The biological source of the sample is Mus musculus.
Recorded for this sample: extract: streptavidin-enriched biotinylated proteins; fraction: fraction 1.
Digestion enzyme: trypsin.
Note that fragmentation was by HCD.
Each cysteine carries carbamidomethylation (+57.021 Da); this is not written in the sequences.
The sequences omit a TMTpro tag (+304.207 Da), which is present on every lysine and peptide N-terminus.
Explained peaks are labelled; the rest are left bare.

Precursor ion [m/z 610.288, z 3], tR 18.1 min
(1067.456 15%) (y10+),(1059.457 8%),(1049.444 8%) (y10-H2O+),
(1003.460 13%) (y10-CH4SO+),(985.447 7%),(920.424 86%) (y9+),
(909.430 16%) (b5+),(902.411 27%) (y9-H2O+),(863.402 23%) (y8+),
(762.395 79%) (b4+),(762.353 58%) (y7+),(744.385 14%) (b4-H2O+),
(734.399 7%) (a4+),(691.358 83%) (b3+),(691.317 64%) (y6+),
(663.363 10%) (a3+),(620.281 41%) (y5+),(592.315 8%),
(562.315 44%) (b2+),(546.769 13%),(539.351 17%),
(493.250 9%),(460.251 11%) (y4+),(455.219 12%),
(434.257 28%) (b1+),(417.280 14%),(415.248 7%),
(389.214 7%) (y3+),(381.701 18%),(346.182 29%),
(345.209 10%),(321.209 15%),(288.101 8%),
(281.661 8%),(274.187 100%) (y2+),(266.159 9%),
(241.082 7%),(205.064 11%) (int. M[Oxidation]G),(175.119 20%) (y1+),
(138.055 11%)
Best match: EQEAM[Oxidation]GTAACADVR
Est. probability: 99%
Elemental formula: C66[13C]7H122N20[15N]2O28S2; Theoretical neutral mass: 1827.8416 Da; Bonds covered: 13 of 13; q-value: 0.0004; From protein: Vacuolar protein sorting-associated protein 52 homolog (Vps52, Q8C754); Residues: 211-224; Organism: Mus musculus; Observed mass: 1827.842 Da